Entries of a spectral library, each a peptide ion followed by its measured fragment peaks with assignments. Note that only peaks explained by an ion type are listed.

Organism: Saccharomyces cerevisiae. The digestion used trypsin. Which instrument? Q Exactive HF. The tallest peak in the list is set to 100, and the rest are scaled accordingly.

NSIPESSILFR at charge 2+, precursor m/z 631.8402
mass=102.055 | rel=3 | id=E immonium / mass=120.081 | rel=10 | id=F immonium / mass=158.093 | rel=2 | id=y1-NH3 / mass=173.128 | rel=4 | id=SI-CO internal / mass=174.087 | rel=14 | id=a2 /
mass=175.119 | rel=13 | id=y1 / mass=183.112 | rel=4 | id=SI-H2O internal / mass=184.071 | rel=15 | id=b2-H2O / mass=199.107 | rel=9 | id=PE-CO internal / mass=201.124 | rel=5 | id=SI internal /
mass=202.082 | rel=28 | id=b2 / mass=227.102 | rel=10 | id=PE internal / mass=297.155 | rel=24 | id=b3-H2O / mass=298.141 | rel=5 | id=b3-NH3 / mass=314.134 | rel=4 | id=PES internal /
mass=315.165 | rel=20 | id=b3 / mass=401.167 | rel=3 | id=PESS internal / mass=435.272 | rel=3 | id=y3 / mass=474.760 | rel=10 | id=y8^2 / mass=514.253 | rel=3 | id=PESSI internal /
mass=548.356 | rel=2 | id=y4 / mass=627.336 | rel=2 | id=PESSIL internal / mass=635.384 | rel=3 | id=y5 / mass=722.418 | rel=20 | id=y6 / mass=851.461 | rel=10 | id=y7 /
mass=948.513 | rel=100 | id=y8
Estimated probability: 99%

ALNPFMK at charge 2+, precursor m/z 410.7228
mass=70.065 | rel=15 | id=P immonium / mass=84.081 | rel=16 | id=K-NH3 immonium / mass=86.096 | rel=100 | id=L/I immonium / mass=87.055 | rel=16 | id=N immonium / mass=104.053 | rel=2 | id=M immonium /
mass=120.081 | rel=26 | id=F immonium / mass=129.102 | rel=29 | id=y1-H2O / mass=130.086 | rel=8 | id=y1-NH3 / mass=147.112 | rel=14 | id=y1 / mass=157.133 | rel=74 | id=a2 /
mass=184.108 | rel=2 | id=NP-CO internal / mass=185.128 | rel=17 | id=b2 / mass=212.102 | rel=6 | id=NP internal / mass=217.133 | rel=8 | id=PF-CO internal / mass=228.134 | rel=6 | id=LN internal /
mass=245.128 | rel=14 | id=PF internal / mass=260.142 | rel=2 | id=y2-H2O / mass=261.641 | rel=2 | id=y4^2 / mass=278.152 | rel=16 | id=y2 / mass=299.171 | rel=2 | id=b3 /
mass=359.170 | rel=12 | id=NPF internal / mass=376.166 | rel=3 | id=PFM internal / mass=425.221 | rel=6 | id=y3 / mass=490.211 | rel=2 | id=NPFM internal / mass=522.273 | rel=16 | id=y4 /
mass=636.316 | rel=5 | id=y5
Estimated probability: 99%

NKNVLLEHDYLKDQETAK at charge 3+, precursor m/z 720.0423
mass=218.149 | rel=39 | id=y2 / mass=226.118 | rel=100 | id=b2-NH3 / mass=243.147 | rel=58 | id=b2 / mass=319.197 | rel=28 | id=y3 / mass=327.201 | rel=50 | id=NVL internal /
mass=340.161 | rel=35 | id=b3-NH3 / mass=357.184 | rel=54 | id=b3 / mass=576.301 | rel=44 | id=y5 / mass=674.327 | rel=59 | id=y11^2 / mass=691.324 | rel=57 | id=y6 /
mass=729.847 | rel=26 | id=y12-H2O^2 / mass=795.395 | rel=38 | id=y13^2 / mass=819.418 | rel=62 | id=y7 / mass=851.933 | rel=43 | id=y14^2 / mass=852.437 | rel=56 | id=y14^2 isotope /
mass=901.460 | rel=30 | id=y15^2 / mass=932.500 | rel=40 | id=y8 / mass=958.489 | rel=42 | id=y16^2 / mass=958.987 | rel=58 | id=y16^2 isotope / mass=1095.572 | rel=50 | id=y9 /
mass=1210.601 | rel=49 | id=y10 / mass=1347.658 | rel=33 | id=y11
Estimated probability: 99%